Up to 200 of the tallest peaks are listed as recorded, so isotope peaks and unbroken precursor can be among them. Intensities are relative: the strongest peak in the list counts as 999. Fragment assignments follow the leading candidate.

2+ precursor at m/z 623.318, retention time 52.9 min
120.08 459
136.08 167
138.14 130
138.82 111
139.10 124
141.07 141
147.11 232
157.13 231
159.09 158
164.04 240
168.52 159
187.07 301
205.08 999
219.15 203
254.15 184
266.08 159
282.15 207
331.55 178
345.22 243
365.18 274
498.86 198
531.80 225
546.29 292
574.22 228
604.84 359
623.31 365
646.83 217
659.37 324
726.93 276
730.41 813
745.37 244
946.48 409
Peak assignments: 147.11 is y(1) +K, 546.29 is y(5), 659.37 is y(6) +L, 730.41 is y(7) +A, 946.48 is y(9) +TD, 187.07 is b(2) +EG, 282.15 is b(3)-18
Plausible peptides:
  EGLTDALVQGDK (99%)
Mods: none
Chemical formula: C52H88N14O21
Bond coverage: 6 of 11
Source protein: Bacterial virulence domain-containing protein (THSYN_31685, A0A2K8UIT4)
Position in protein: 172-183
Organism: Candidatus Thiodictyon
Measured neutral mass: 1244.621 Da

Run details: Biological source: Candidatus Thiodictyon syntrophicum str. Cad16. Sample details: strain: Cad16T; genome: GCA_002813775.1; material: cells from in situ dialysis bag culture; medium: autotrophic Pfennig's medium II; setting: Lake Cadagno chemocline, in situ. Digestion enzyme: trypsin. Instrument used: Q Exactive. Fragmentation used: HCD.